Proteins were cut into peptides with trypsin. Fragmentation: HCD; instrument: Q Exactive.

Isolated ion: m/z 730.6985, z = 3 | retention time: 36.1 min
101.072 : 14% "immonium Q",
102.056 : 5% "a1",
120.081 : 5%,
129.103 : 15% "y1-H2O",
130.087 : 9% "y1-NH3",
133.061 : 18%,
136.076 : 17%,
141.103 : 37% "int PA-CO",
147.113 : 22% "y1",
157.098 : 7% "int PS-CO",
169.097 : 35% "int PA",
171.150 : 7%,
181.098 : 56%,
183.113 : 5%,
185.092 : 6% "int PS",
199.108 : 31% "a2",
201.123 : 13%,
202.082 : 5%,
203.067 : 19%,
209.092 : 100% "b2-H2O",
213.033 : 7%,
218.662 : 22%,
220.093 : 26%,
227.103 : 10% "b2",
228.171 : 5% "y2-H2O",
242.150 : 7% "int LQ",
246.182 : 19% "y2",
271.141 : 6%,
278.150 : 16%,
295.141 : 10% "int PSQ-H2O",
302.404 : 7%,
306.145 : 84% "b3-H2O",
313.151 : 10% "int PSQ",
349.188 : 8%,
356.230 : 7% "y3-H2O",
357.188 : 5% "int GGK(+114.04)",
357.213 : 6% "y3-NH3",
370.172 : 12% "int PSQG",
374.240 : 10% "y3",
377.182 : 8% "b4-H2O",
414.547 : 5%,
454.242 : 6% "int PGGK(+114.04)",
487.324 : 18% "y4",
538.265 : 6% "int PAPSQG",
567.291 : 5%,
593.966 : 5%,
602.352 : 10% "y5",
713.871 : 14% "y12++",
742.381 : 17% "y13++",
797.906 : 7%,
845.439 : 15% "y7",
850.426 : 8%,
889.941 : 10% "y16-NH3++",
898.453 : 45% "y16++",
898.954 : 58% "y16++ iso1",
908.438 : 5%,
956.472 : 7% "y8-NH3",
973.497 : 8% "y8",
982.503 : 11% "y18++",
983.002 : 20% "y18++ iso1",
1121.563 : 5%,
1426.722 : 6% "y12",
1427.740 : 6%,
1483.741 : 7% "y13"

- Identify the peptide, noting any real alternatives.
  EPPAPSQGPGGK(+114.04)QNEDLQVK
Estimated probability: 99%

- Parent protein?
  mRNA export factor GLE1 (GLE1, Q53GS7), residues 362 to 381.